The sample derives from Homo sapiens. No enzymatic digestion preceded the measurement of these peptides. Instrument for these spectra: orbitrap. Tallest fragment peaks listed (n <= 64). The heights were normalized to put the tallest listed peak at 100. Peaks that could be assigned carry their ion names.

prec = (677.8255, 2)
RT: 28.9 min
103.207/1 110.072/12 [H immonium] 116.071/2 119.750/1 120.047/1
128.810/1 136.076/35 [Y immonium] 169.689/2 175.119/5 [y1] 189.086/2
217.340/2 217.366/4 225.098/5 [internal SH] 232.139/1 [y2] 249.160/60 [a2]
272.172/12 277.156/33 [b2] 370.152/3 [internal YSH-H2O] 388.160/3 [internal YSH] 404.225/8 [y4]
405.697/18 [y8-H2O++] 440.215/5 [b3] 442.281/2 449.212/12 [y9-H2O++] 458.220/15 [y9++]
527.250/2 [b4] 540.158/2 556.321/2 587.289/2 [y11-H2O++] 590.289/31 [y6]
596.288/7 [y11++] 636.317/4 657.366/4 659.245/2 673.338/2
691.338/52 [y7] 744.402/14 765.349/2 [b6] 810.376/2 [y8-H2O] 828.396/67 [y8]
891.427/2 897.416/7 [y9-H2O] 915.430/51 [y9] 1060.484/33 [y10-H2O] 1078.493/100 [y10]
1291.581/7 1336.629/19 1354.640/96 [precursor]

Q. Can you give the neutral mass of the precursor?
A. 1353.636 Da, i.e. (m/z − 1.00728) × 2.

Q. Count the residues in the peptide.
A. 12 residues in total.

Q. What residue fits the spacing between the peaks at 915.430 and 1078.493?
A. Subtraction gives 163.063, which matches the residue mass of tyrosine (Y) (163.063).

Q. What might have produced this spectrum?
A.
- YIYSHTGETAGR 0.99